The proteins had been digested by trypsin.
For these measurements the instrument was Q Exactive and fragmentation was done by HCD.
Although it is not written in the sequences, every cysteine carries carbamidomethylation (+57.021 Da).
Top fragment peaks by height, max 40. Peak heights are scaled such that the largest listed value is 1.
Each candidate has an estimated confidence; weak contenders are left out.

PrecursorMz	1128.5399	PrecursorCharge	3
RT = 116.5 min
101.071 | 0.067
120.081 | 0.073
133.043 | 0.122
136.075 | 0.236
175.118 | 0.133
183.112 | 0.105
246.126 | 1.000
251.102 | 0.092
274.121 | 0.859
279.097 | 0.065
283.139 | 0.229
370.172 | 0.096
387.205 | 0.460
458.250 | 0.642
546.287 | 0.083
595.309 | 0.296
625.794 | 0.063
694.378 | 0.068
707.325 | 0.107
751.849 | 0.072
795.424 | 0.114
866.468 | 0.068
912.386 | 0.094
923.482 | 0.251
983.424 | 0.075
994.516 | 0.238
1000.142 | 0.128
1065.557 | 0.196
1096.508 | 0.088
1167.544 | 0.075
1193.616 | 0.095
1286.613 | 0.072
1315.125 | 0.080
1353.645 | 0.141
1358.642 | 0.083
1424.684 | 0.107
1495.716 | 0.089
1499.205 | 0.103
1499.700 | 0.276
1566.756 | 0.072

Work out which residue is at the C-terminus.
It is arginine (R).

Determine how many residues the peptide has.
It contains 32 residues.

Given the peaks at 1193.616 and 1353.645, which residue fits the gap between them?
Here the gap is 160.029, a match for cysteine (C) with carbamidomethylation with its residue mass of 160.031.

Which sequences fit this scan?
1. CLLPGQSGPLCDALATYAAACQAAGATVHPWR, high, 99%

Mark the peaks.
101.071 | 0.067 Imm-Q
120.081 | 0.073 unassigned
133.043 | 0.122 a1
136.075 | 0.236 Imm-Y
175.118 | 0.133 y1
183.112 | 0.105 unassigned
246.126 | 1.000 a2
251.102 | 0.092 unassigned
274.121 | 0.859 b2
279.097 | 0.065 unassigned
283.139 | 0.229 internal-PGQ
370.172 | 0.096 internal-PGQS
387.205 | 0.460 b3
458.250 | 0.642 y3
546.287 | 0.083 unassigned
595.309 | 0.296 y4
625.794 | 0.063 unassigned
694.378 | 0.068 y5
707.325 | 0.107 unassigned
751.849 | 0.072 unassigned
795.424 | 0.114 y6
866.468 | 0.068 y7
912.386 | 0.094 unassigned
923.482 | 0.251 y8
983.424 | 0.075 unassigned
994.516 | 0.238 y9
1000.142 | 0.128 unassigned
1065.557 | 0.196 y10
1096.508 | 0.088 unassigned
1167.544 | 0.075 unassigned
1193.616 | 0.095 y11
1286.613 | 0.072 unassigned
1315.125 | 0.080 unassigned
1353.645 | 0.141 y12
1358.642 | 0.083 unassigned
1424.684 | 0.107 y13
1495.716 | 0.089 y14
1499.205 | 0.103 y29 2+
1499.700 | 0.276 y29 2+ M+1
1566.756 | 0.072 y15

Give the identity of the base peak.
Identity of m/z 246.126: a2 - the first 2 residues (CL), charge 1+, minus CO.

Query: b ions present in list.
b2 and b3.

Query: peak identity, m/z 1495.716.
The ion at m/z 1495.716 is y14, corresponding to the last 14 residues (AACQAAGATVHPWR), charge 1+.